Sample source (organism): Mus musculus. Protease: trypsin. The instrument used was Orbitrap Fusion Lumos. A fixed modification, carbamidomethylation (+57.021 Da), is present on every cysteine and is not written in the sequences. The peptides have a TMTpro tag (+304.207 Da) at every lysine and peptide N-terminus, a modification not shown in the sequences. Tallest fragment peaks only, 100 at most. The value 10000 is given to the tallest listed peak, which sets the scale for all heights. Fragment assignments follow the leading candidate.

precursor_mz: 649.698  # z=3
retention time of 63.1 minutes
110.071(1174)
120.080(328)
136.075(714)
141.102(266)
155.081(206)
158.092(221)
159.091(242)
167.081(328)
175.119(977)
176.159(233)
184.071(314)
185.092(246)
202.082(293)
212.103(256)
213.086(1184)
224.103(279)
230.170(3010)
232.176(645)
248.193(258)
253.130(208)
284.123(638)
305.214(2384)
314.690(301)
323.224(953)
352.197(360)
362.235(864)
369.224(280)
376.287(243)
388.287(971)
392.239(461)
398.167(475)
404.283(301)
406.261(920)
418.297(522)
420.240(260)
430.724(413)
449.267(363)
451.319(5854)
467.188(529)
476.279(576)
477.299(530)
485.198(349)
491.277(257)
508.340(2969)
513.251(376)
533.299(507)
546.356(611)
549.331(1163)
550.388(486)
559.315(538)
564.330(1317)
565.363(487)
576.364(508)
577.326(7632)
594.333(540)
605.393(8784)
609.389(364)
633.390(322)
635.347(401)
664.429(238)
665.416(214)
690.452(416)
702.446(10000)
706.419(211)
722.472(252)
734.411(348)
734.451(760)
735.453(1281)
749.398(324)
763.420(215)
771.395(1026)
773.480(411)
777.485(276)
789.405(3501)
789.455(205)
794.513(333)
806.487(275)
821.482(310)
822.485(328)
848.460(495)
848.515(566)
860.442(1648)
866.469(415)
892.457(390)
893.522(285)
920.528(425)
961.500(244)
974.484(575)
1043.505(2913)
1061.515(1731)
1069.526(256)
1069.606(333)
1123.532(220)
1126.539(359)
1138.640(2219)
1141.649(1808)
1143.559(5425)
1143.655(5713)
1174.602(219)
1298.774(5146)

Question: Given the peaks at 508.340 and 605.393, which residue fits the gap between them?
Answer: A difference of 97.053 is observed; it matches proline (P), residue mass 97.053.

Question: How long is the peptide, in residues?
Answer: Residues: 15.

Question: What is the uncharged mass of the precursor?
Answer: Using (m/z − 1.00728) × 3, the mass is 1946.072 Da.

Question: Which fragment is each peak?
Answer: {"y1+": 451.319, "y2+": 508.340, "y3+": 605.393, "y4+": 702.446, "y5+": 773.480, "b1+": 362.235, "b3+": 476.279, "b4+": 577.326, "b6+": 789.405, "b7+": 860.442, "b8+": 974.484, "b9+": 1061.515, "b10+": 1174.602, "y9-NH3+": 1141.649, "b4-H2O+": 559.315, "b6-H2O+": 771.395, "b9-H2O+": 1043.505, "a4+": 549.331, "int PG": 155.081, "int NS-H2O": 184.071, "int PD-CO": 185.092, "int NS": 202.082, "int PD": 213.086, "int PDA": 284.123, "int PDAN": 398.167, "int PDANS": 485.198, "tag ion": 305.214}

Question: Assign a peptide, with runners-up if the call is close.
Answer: GGGTPDANSLAPPGK
Conf.: 99%
Also possible: none found